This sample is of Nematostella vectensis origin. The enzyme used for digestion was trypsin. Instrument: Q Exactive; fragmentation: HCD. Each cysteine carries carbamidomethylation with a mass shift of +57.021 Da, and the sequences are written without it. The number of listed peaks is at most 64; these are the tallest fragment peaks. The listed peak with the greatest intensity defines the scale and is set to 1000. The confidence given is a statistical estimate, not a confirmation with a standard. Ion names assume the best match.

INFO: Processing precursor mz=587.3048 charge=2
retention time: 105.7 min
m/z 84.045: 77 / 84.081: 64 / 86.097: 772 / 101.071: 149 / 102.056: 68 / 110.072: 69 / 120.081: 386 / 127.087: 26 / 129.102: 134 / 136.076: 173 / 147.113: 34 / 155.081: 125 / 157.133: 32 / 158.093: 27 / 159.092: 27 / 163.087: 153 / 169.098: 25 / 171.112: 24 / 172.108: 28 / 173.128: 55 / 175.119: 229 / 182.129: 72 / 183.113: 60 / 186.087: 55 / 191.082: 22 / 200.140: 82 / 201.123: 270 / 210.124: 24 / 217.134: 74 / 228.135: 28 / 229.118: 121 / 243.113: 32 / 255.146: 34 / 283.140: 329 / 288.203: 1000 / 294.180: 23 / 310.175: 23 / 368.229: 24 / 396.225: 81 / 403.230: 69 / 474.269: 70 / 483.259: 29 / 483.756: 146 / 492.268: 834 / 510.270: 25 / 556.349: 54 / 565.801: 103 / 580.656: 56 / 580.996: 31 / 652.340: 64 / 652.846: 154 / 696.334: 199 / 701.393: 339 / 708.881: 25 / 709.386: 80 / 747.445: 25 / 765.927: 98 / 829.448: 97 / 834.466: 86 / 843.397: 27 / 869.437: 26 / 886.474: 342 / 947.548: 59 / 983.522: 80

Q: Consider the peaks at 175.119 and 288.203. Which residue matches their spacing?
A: The gap amounts to 113.084; the matching residue is leucine or isoleucine (L/I) at residue mass 113.084.

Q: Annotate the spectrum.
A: y1 +R at 175.119; y2 +L at 288.203; y3 +D at 403.230; y4 +A at 474.269; y6 +LN at 701.393; y7 +Q at 829.448; y8 +G at 886.474; y9 +P at 983.522; y9++ at 492.268; b1 +[Carbamyl]-F at 191.082; y1-NH3 at 158.093; y9-H2O++ at 483.259; y9-NH3++ at 483.756; a1 at 163.087; int(PG-CO) at 127.087; int(PG) at 155.081; int(GQ) at 186.087; int(LN-CO) at 200.140; int(DL-CO) at 201.123; int(LN) at 228.135; int(DL) at 229.118; int(PGQ) at 283.140; int(PGQL) at 396.225; int(PGQLN) at 510.270; imm. Q-NH3 at 84.045; imm. L/I at 86.097; imm. Q at 101.071; imm. F at 120.081

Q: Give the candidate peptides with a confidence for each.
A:
* [Carbamyl]-FPGQLNADLR [0.90]

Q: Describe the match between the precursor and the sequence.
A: Calculation gives m/z 587.3042, hence an error of +1.0 ppm.

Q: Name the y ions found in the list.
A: y1, y2, y3, y4, y6, y7, y8 and y9.

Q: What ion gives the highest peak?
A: The peak at m/z 288.203 is y2: the last 2 residues (LR), charge 1+.

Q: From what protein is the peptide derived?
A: Tubulin beta chain (NEMVEDRAFT_v1g163734, A7RX70), residues 243 to 252 (other genes whose proteins hold it: 7).